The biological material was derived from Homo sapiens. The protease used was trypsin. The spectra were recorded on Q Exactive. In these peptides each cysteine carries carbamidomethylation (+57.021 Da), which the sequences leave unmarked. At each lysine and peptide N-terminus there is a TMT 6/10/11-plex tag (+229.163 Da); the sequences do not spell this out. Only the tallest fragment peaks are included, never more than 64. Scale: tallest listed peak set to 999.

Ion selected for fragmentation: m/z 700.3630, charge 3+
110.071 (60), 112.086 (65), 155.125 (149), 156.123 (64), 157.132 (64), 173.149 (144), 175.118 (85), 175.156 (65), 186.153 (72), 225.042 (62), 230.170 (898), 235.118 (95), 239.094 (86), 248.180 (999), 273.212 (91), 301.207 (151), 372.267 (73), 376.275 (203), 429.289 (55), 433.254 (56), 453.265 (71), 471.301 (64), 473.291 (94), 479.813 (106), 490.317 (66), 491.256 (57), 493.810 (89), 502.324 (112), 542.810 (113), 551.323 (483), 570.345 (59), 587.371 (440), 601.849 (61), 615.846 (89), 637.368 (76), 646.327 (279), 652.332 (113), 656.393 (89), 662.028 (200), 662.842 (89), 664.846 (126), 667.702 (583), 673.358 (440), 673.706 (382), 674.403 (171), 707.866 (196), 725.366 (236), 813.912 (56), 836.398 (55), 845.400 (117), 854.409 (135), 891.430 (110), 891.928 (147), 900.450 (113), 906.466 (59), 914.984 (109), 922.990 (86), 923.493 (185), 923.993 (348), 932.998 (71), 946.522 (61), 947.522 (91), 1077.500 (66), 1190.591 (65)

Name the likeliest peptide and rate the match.
KRNEDEDS(+79.97)PNK
Chance of being right: 99%

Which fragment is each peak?
immonium R-NH3 (112.09), whole tag (230.17), b2²⁺ (372.27), y1 (376.28), b3²⁺ (429.29), y2-NH3 (473.29), y2 (490.32), b4²⁺ (493.81), b5-NH3²⁺ (542.81), b5²⁺ (551.32), y3-NH3 (570.35), y3 (587.37), b6²⁺ (615.85), y4-H3PO4 (656.39), b7-NH3²⁺ (664.85), parent-H3PO4³⁺ (667.70), b7²⁺ (673.36), b8-H3PO4²⁺ (707.87)